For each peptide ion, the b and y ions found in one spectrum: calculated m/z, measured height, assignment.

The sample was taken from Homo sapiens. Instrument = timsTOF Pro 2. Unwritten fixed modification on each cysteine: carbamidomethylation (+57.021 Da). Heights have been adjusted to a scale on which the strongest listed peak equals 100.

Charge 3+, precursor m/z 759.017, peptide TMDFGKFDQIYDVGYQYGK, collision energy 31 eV
348.12 63 b3
367.20 24 y3
535.73 24 b9++
546.75 60 y9++
592.28 100 b10++
603.30 45 y10++
658.32 49 y5
680.31 67 b6
715.34 46 y6
731.32 65 b12++
809.37 38 b14++
814.41 29 y7
827.38 31 b7
890.93 29 y15++
929.44 31 y8
942.40 69 b8
964.46 50 y16++
1036.46 29 b17++
1070.46 26 b9
1092.50 24 y9
1346.61 53 b11

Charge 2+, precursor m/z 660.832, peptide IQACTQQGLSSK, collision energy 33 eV
242.15 29 b2
313.19 39 b3
321.18 14 y3
434.26 33 y4
473.22 39 b4
491.28 63 y5
574.27 23 b5
619.34 74 y6
702.32 34 b6
747.40 88 y7
848.45 100 y8
887.40 7 b8
1008.48 77 y9
1079.52 68 y10
1207.57 53 y11

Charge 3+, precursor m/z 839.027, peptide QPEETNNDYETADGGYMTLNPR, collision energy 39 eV
272.17 27 y2
386.21 55 y3
484.20 22 b4
499.30 24 y4
504.75 29 y9++
562.26 37 y10++
585.25 27 b5
597.78 25 y11++
600.35 99 y5
712.83 6 y13++
731.39 100 y6
794.36 29 y14++
813.34 25 b7
894.45 35 y7
908.89 31 y16++
928.36 14 b8
951.47 13 y8
1008.49 22 y9
1091.43 5 b9
1123.52 23 y10
1194.56 19 y11
1220.47 14 b10
1295.60 12 y12
1424.65 13 y13
1564.60 10 b14

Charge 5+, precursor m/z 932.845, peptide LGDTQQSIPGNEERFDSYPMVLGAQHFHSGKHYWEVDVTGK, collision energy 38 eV
260.14 8 y5++
286.14 73 b3
387.19 71 b4
404.25 57 y4
515.25 72 b5
617.30 48 y10++
618.35 62 y6
643.30 33 b6
730.34 85 b7
747.39 24 y7
843.42 42 b8
895.44 61 y15++
933.47 81 y8
940.47 37 b9
963.97 51 y16++
1092.02 100 y19++
1096.53 27 y9
1111.54 52 b11
1148.57 66 y20++
1263.62 53 y22++
1312.15 40 y23++

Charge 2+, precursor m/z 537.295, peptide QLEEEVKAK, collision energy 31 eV
218.15 76 y2
346.24 58 y3
445.31 100 y4
574.36 83 y5
629.28 75 b5
703.40 51 y6
832.44 33 y7
927.48 17 b8
945.53 36 y8

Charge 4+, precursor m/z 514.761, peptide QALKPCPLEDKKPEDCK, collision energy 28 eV
307.14 40 y2
388.68 27 y6++
422.17 19 y3
452.73 35 y7++
538.33 31 b5
551.21 27 y4
574.77 35 y9++
631.31 41 y10++
648.27 100 y5
679.83 33 y11++
698.37 27 b6
759.85 25 y12++
776.36 63 y6
808.38 32 y13++
875.45 27 b15++
904.46 17 y7
955.46 26 b16++
1019.48 19 y8
1037.54 13 b9
1148.53 22 y9
1261.61 20 y10
1358.66 17 y11

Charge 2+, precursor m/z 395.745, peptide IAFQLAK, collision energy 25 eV
218.15 33 y2
331.23 54 y3
459.29 43 y4
460.26 16 b4
606.36 28 y5
677.40 100 y6

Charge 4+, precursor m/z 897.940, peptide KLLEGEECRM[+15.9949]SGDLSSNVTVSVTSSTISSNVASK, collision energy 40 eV
305.18 58 y3
404.25 32 y4
518.29 52 y5
605.33 54 y6
692.36 58 y7
805.44 8 y8
861.40 47 b15++
904.91 42 b16++
906.49 43 y9
961.93 100 b17++
993.52 59 y10
1011.47 52 b18++
1061.99 55 b19++
1080.55 57 y11
1155.04 47 b21++
1181.60 35 y12
1255.10 37 b23++
1298.62 39 b24++
1367.70 22 y14

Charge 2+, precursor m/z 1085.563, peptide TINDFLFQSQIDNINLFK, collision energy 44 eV
294.18 100 y2
329.18 54 b3
521.31 74 y4
591.28 45 b5
634.39 53 y5
748.44 89 y6
863.46 78 y7
976.55 52 y8
1104.60 55 y9
1191.64 51 y10
1319.70 49 y11
1579.85 33 y13

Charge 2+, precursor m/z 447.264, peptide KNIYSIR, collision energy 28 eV
243.15 45 b2
356.23 17 b3
375.24 65 y3
538.30 52 y4
651.38 64 y5
765.43 100 y6

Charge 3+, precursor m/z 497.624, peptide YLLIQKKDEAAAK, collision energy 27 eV
277.15 94 b2
489.27 100 y5
551.32 68 y10++
604.29 89 y6
607.86 81 y11++
637.36 42 b11++
664.40 98 y12++
732.39 61 y7
860.48 91 y8
988.54 41 y9
1101.63 28 y10